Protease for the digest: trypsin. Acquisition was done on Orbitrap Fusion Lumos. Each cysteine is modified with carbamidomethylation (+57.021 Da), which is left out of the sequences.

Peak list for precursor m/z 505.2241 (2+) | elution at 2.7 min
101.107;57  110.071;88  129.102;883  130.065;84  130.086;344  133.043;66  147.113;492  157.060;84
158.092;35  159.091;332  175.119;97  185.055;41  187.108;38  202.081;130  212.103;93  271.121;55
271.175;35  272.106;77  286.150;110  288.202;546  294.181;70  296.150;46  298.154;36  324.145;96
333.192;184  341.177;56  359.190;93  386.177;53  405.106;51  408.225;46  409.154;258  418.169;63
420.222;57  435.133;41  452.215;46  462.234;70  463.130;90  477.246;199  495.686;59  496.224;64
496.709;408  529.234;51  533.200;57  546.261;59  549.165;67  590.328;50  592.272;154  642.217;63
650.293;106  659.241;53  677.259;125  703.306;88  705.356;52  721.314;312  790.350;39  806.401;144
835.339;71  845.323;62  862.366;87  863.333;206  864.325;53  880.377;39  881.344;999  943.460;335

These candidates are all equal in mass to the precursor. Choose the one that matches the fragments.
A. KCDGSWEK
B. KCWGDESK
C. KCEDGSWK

The answer is C. b and y ions matched: 5 for A, 4 for B and 10 for C.

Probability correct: 0.99
Peak labels: y1 147.11 | y2 333.19 | y3 420.22 | y4 477.25 | y5 592.27 | y6 721.31 | y7 881.34 | b4 533.20 | b6 677.26 | b7 863.33 | y1-H2O 129.10 | y1-NH3 130.09 | y6-H2O 703.31 | y7-NH3 864.33 | b2-H2O 271.12 | b2-NH3 272.11 | b6-H2O 659.24 | b7-H2O 845.32 | a1 101.11 | a7 835.34 | precursor-NH3(2+) 496.71 | int(CED) 405.11 | Imm-C(cam) 133.04 | Imm-W 159.09
Further peaks fit a co-eluting peptide: SNTDKWEK (2+), giving b2 202.08 | y3 462.23 | y4 590.33 | y5 705.36 | y6 806.40